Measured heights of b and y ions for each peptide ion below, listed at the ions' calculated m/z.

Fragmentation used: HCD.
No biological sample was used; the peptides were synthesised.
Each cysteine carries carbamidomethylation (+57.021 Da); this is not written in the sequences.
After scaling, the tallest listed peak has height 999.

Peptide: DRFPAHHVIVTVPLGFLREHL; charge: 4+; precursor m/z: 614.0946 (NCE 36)
BEGIN PEAKS
132.102[119] = y(1),
269.161[84] = y(2),
272.135[33] = b(2),
334.198[13] = y(5)++,
358.526[5] = b(9)+++,
362.680[71] = b(6)++,
391.549[11] = b(10)+++,
398.203[17] = y(3),
407.732[54] = y(6)++,
425.232[63] = b(11)+++,
431.209[999] = b(7)++,
436.243[114] = y(7)++,
458.254[9] = b(12)+++,
480.744[952] = b(8)++,
490.605[7] = b(13)+++,
492.785[40] = y(8)++,
528.300[18] = b(14)+++,
537.286[583] = b(9)++,
541.311[613] = y(9)++,
554.305[80] = y(4),
577.342[81] = y(15)+++,
586.820[387] = b(10)++,
590.846[48] = y(10)++,
637.344[282] = b(11)++,
641.369[26] = y(11)++,
667.389[139] = y(5),
686.878[110] = b(12)++,
690.904[48] = y(12)++,
724.353[594] = b(6),
729.073[32] = b(19)+++,
735.404[15] = b(13)++,
747.446[65] = y(13)++,
774.759[11] = b(20)+++,
796.980[24] = y(14)++,
814.457[115] = y(6),
820.457[13] = b(15)++,
861.411[40] = b(7),
865.509[12] = y(15)++,
871.478[471] = y(7),
950.533[36] = b(17)++,
960.480[18] = b(8),
984.562[136] = y(8),
1081.615[369] = y(9),
1180.684[11] = y(10),
1281.731[14] = y(11)
END PEAKS

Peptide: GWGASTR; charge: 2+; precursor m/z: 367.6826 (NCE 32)
BEGIN PEAKS
175.119[255] = y(1),
244.108[156] = b(2),
276.167[28] = y(2),
301.130[19] = b(3),
363.199[108] = y(3),
434.236[70] = y(4),
491.257[999] = y(5)
END PEAKS

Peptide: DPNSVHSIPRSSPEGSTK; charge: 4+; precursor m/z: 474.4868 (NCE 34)
BEGIN PEAKS
147.113[857] = y(1),
213.087[126] = b(2),
248.160[208] = y(2),
309.658[168] = y(6)++,
335.193[71] = y(3),
392.214[452] = y(4),
461.572[518] = y(13)+++,
494.595[144] = y(14)+++,
521.257[284] = y(5),
523.267[999] = y(10)++,
523.606[318] = y(15)+++,
561.620[637] = y(16)+++,
579.809[252] = y(11)++,
593.971[255] = y(17)+++,
618.309[142] = y(6),
623.325[908] = y(12)++,
639.315[86] = b(12)++,
691.855[599] = y(13)++,
741.389[151] = y(14)++,
784.905[135] = y(15)++,
841.926[139] = y(16)++,
1045.527[72] = y(10)
END PEAKS

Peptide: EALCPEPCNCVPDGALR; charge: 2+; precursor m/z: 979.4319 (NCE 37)
BEGIN PEAKS
175.119[154] = y(1),
201.087[512] = b(2),
288.203[35] = y(2),
314.171[146] = b(3),
359.240[24] = y(3),
416.262[999] = y(4),
474.202[15] = b(4),
531.289[42] = y(5),
628.341[696] = y(6),
629.787[142] = y(11)++,
727.410[128] = y(7),
887.440[120] = y(8),
1001.483[178] = y(9),
1161.514[91] = y(10),
1258.567[801] = y(11),
1387.609[59] = y(12),
1484.662[473] = y(13),
1644.693[39] = y(14)
END PEAKS

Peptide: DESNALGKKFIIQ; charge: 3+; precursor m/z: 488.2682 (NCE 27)
BEGIN PEAKS
147.076[351] = y(1),
245.077[210] = b(2),
260.160[76] = y(2),
332.109[9] = b(3),
373.245[4] = y(3),
388.755[1] = y(6)++,
417.266[20] = y(7)++,
446.152[3] = b(4),
473.808[22] = y(8)++,
509.326[33] = y(9)++,
517.189[22] = b(5),
520.313[3] = y(4),
545.780[10] = b(10)++,
566.348[80] = y(10)++,
602.322[29] = b(11)++,
609.864[999] = y(11)++,
630.273[2] = b(6),
658.864[36] = b(12)++,
674.385[46] = y(12)++,
776.503[3] = y(6),
833.524[24] = y(7),
946.608[8] = y(8),
1017.646[3] = y(9)
END PEAKS